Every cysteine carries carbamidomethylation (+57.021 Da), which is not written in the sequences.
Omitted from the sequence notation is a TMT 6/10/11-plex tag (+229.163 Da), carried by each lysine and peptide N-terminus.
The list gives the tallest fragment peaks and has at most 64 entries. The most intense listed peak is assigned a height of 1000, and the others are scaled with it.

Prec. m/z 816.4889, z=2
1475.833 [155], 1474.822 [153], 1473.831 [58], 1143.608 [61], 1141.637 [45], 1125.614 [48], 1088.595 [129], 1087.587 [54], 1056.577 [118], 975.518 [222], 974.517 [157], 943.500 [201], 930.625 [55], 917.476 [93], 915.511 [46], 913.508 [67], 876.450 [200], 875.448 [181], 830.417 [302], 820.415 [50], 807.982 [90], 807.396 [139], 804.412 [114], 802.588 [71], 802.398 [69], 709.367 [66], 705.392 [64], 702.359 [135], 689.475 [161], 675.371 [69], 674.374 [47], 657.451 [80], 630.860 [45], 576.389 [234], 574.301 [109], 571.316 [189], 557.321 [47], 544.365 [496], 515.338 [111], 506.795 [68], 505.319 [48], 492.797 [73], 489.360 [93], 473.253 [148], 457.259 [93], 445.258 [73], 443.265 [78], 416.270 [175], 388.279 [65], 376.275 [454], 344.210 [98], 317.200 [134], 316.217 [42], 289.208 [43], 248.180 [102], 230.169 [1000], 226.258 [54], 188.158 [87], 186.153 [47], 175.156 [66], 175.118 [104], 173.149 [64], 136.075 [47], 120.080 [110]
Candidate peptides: {"NETQQIISLK": "high"}
Modified residues: only the fixed ones
Error: -1.7 ppm
Share of listed intensity explained: 43%
Protein match: RUN and FYVE domain-containing protein 2 (RUFY2, Q8WXA3)
Location: 475-484
Protein's organism: Homo sapiens
Order not fixed by the main ion series: none
Peak assignments: y(1) at 376.275, y(2) at 489.360, y(3) at 576.389, y(4) at 689.475, y(6) at 930.625, b(1) at 344.210, b(2) at 473.253, b(3) at 574.301, b(4) at 702.359, b(5) at 830.417, b(6) at 943.500, b(7) at 1056.577, b(8) at 1143.608, b(8)-H2O at 1125.614, a(1) at 316.217, a(2) at 445.258, a(6) at 915.511, p-NH3(2+) at 807.982, intact tag at 230.169

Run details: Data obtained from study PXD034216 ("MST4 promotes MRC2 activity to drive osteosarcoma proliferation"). The sample was obtained from Homo sapiens. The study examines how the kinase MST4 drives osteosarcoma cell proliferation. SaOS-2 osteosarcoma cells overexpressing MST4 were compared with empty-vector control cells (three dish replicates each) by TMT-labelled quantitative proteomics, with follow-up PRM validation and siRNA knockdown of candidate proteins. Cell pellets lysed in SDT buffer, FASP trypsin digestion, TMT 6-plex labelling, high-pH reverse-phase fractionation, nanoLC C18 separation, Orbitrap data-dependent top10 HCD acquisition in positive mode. Recorded for this sample: strain: SaOS-2; material: osteosarcoma cells; tmt mix: MST4 overexpression and empty vector control, three replicates each. Peptides were generated by digestion with trypsin. Fragmentation: HCD; instrument: Orbitrap Fusion.